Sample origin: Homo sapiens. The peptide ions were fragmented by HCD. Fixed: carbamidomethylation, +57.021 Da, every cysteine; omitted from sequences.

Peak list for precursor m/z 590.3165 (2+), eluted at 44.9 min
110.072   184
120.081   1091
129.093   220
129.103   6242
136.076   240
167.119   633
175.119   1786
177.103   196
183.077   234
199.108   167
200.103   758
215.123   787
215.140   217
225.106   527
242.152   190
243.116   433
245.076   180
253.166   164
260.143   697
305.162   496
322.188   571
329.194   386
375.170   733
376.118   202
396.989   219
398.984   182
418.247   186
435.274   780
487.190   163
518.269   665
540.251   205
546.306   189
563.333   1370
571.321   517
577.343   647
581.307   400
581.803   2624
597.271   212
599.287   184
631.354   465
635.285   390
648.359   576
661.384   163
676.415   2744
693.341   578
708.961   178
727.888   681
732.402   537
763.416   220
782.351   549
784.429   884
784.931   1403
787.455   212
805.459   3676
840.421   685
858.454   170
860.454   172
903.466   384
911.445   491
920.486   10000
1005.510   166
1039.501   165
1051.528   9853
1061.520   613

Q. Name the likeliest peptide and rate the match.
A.
#1 KMDELQLFR | secure, 99%

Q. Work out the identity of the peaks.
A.
920.486 → y7
1051.528 → y8
805.459 → y6
676.415 → y5
581.803 → parent-NH3^2
175.119 → y1
563.333 → y4
120.081 → Imm-F
435.274 → y3
375.170 → b3
260.143 → b2
322.188 → y2
305.162 → y2-NH3
243.116 → b2-NH3
581.307 → parent-H2O^2
903.466 → y7-NH3
787.455 → y6-H2O
376.118 → internal MDE
242.152 → internal LQ
546.306 → y4-NH3
418.247 → y3-NH3
599.287 → b5-H2O
245.076 → internal DE
1005.510 → b8
487.190 → b4-NH3

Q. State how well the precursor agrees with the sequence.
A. The computed m/z is 590.3132; the error is therefore +5.6 ppm.